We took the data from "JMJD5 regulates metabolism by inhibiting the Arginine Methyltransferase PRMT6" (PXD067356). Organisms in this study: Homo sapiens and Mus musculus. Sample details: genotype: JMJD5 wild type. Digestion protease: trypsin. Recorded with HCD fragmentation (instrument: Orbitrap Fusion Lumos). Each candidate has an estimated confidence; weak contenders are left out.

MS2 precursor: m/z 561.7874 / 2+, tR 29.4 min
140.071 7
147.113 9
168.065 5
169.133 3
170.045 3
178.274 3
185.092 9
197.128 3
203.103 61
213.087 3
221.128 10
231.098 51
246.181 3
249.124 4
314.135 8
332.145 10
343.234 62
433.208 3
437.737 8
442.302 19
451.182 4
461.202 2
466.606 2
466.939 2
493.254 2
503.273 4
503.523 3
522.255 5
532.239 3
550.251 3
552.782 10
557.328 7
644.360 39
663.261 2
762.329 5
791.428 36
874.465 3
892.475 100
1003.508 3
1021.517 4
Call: TETFSDVPVK - 0.99
Modifications: none
Elemental formula: C50H79N11O18
Theoretical neutral mass: 1121.5605 Da
Mass error: -0.2 ppm
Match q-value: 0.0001
Protein: Breast cancer type 2 susceptibility protein (BRCA2, P51587)
Protein positions: 2197-2206
Peaks accounted for:
147.113: y(1)
246.181: y(2)
343.234: y(3)
442.302: y(4)
557.328: y(5)
644.360: y(6)
791.428: y(7)
892.475: y(8)
1021.517: y(9)
231.098: b(2)
332.145: b(3)
874.465: y(8)-H2O
437.737: y(8)-H2O++
1003.508: y(9)-H2O
213.087: b(2)-H2O
314.135: b(3)-H2O
461.202: b(4)-H2O
663.261: b(6)-H2O
762.329: b(7)-H2O
203.103: a(2)
552.782: precursor-H2O++
169.133: int. VP-CO
197.128: int. VP
221.128: int. TF-CO
249.124: int. TF
451.182: int. TFSD